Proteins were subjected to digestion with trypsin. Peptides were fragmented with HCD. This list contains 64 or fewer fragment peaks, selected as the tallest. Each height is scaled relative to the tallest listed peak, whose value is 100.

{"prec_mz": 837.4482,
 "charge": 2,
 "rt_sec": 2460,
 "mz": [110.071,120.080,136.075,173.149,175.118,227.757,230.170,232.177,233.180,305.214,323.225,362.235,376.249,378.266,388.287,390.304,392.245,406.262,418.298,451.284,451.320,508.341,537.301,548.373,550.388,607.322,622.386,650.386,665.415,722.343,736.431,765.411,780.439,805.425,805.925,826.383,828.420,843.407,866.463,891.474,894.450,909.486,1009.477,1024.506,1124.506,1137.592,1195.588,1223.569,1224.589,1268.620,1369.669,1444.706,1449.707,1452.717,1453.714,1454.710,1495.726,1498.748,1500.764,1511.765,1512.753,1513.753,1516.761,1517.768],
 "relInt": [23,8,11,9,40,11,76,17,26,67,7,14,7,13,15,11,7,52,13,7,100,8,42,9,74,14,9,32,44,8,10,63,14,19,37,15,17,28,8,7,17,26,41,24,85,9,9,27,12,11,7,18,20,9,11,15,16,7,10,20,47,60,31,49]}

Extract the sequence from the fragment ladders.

The precursor sits at m/z 837.4482 with charge 2+, so the neutral mass is 1672.882 Da.

For the y series, read from the C-terminus and start from water plus a proton (19.018):
y1 451.320: +432.302 = K(+304.21)
y2 550.388: +99.068 = V
y3 665.415: +115.027 = D
y4 780.439: +115.024 = D
y5 909.486: +129.047 = E
y6 1024.506: +115.020 = D
y7 1137.592: +113.086 = L/I
y8 1268.620: +131.028 = M
Remaining mass between the last y ion and MH+: 405.27 = T with the terminal +304.21

Reading the b ions from the N-terminus, with a proton (1.007) as the start:
b1 406.262: +405.255 = T with the terminal +304.21
b2 537.301: +131.039 = M
b3 650.386: +113.085 = L/I
b4 765.411: +115.025 = D
b5 894.450: +129.039 = E
b6 1009.477: +115.027 = D
b7 1124.506: +115.029 = D
b8 1223.569: +99.063 = V
Last b ion to MH+ minus water: 432.31 = K(+304.21)

The matched peptide reads [TMTpro]-TMLDEDDVK[TMTpro] and has a calculated mass of 1672.884 Da. The ladders do not distinguish L from I.

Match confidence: 0.99
Annotated peaks: 305.214 [tag ion], 378.266 [a1+], 406.262 [b1+], 451.320 [y1+], 537.301 [b2+], 550.388 [y2+], 622.386 [a3+], 650.386 [b3+], 665.415 [y3+], 765.411 [b4+], 780.439 [y4+], 866.463 [a5+], 891.474 [y5-H2O+], 894.450 [b5+], 909.486 [y5+], 1009.477 [b6+], 1024.506 [y6+], 1124.506 [b7+], 1137.592 [y7+], 1223.569 [b8+], 1268.620 [y8+]